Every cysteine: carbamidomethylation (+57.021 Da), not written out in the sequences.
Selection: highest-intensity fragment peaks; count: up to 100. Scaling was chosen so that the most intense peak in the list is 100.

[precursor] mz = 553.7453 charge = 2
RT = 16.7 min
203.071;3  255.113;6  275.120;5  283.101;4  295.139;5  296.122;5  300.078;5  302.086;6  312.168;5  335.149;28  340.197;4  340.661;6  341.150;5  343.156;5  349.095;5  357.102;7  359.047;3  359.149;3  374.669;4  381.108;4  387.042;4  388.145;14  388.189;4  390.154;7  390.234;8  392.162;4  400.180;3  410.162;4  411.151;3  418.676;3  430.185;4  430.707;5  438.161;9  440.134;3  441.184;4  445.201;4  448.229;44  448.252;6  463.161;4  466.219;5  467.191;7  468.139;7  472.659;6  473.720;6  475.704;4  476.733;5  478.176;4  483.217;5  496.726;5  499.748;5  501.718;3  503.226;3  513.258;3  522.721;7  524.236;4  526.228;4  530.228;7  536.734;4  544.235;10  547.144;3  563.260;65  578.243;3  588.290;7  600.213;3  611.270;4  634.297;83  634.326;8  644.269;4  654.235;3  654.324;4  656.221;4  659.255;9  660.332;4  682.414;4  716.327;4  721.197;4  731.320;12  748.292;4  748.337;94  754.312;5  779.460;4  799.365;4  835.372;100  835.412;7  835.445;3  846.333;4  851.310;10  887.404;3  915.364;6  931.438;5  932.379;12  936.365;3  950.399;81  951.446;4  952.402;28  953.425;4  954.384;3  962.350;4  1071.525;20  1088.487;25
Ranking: {"GVDSNADICR": 0.99}
Mods: only the fixed ones; Theoretical neutral mass: 1105.4822 Da; Error: -5.6 ppm; Matched intensity: 57%; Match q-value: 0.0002; Protein: Ribonucleoside-diphosphate reductase subunit beta (CCNA_00261, A0A0H3C4U9); Residues: 148-157; Taxon: Caulobacter vibrioides; Measured neutral mass: 1105.476 Da; Specificity: one end was not made by the enzyme
Annotated peaks: 335.149 = y2+, 448.229 = y3+, 563.260 = y4+, 634.297 = y5+, 748.337 = y6+, 374.669 = y6++, 835.372 = y7+, 950.399 = y8+, 475.704 = y8++, 544.235 = b6+, 659.255 = b7+, 932.379 = b9+, 731.320 = y6-NH3+, 467.191 = y8-NH3++, 341.150 = b4-H2O+, 526.228 = b6-H2O+, 388.145 = DSNA internal

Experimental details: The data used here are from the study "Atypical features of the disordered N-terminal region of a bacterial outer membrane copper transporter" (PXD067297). The sample under study is from Caulobacter vibrioides NA1000. Experimental condition: strain: NA1000; medium: PYE. The protein sample was treated with trypsin for digestion. Analysis was carried out on timsTOF Pro.